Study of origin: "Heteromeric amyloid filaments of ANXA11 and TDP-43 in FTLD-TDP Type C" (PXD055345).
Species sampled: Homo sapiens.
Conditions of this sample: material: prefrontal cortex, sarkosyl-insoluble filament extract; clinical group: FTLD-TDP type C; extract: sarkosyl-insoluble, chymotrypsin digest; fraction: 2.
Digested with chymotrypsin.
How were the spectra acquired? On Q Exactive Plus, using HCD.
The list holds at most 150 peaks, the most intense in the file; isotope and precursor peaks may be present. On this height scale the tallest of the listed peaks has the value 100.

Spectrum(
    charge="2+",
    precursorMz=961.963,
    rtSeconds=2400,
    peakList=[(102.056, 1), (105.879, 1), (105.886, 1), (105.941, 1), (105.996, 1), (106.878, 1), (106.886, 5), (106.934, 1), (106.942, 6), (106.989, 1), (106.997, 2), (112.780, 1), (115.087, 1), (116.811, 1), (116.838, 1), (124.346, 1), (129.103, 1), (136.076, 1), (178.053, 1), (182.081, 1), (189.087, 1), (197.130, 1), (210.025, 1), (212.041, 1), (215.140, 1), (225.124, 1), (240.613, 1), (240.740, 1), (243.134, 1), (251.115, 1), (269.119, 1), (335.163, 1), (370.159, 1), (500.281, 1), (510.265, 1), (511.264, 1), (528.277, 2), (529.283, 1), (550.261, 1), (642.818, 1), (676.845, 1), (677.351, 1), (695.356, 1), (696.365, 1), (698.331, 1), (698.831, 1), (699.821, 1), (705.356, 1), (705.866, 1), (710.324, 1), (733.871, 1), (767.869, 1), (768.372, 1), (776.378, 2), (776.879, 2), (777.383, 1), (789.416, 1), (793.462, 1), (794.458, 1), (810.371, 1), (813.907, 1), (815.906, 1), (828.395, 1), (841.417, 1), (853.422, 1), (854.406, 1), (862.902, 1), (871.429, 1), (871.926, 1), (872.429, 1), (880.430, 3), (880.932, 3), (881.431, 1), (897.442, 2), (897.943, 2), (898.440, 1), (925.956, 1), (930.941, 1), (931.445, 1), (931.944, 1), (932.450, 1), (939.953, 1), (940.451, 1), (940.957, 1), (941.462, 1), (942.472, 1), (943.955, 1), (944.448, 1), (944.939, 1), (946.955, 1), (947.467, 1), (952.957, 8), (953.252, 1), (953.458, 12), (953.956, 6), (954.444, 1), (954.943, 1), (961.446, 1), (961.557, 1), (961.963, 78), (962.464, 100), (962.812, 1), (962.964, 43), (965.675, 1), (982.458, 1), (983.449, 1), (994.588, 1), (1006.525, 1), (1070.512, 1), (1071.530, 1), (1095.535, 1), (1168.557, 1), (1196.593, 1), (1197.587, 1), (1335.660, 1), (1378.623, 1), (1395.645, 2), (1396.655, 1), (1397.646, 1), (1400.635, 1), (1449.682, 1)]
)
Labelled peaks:
mz,ion
182.08,y1 +Y
370.16,y3 +TS
828.40,y8
1070.51,y10 +EI
1395.65,y14
698.33,y14^2+
776.38,y15^2+ +R
897.44,y17^2+ +LE
243.13,b2 +EL
528.28,b4 +ER
853.42,b8
982.46,b9 +E
1095.54,b10 +I
1196.59,b11 +T
676.85,b12^2+ +R
705.36,b13^2+ +G
733.87,b14^2+ +G
871.43,b17^2+ +STS
810.37,y8-H2O
1378.62,y14-NH3
767.87,y15-NH3^2+
225.12,b2-H2O
510.27,b4-H2O
1335.66,b12-NH3
862.90,b17-NH3^2+
102.06,a1
215.14,a2
500.28,a4
952.96,p-H2O^2+
953.46,p-NH3^2+
961.96,p^2+
189.09,int(ST)
136.08,immonium Y
529.28,b4 M+1
677.35,b12^2+ M+1
698.83,y14^2+ M+1
768.37,y15-NH3^2+ M+1
776.88,y15^2+ M+1
777.38,y15^2+ M+2
871.93,b17^2+ M+1
872.43,b17^2+ M+2
897.94,y17^2+ M+1
898.44,y17^2+ M+2
953.96,p-NH3^2+ M+1
962.46,p^2+ M+1
962.96,p^2+ M+2
1197.59,b11 M+1
1396.66,y14 M+1
1397.65,y14 M+2
Best match: ELERPGGNEITRGGSTSY (prob. 99%)
PTMs: none | Chemical formula: C79H127N25O31 | Monoisotopic mass: 1921.9130 Da | Intensity explained: 86% | Backbone bonds with an ion: 13 of 17 | Source protein: Fibrinogen alpha chain (FGA, P02671) | Location: 260-277 | Organism: Homo sapiens | Precursor neutral mass: 1921.911 Da | Peptide ends: one end was not made by the enzyme | Stretches of unproven order: P5-N8, T16-S17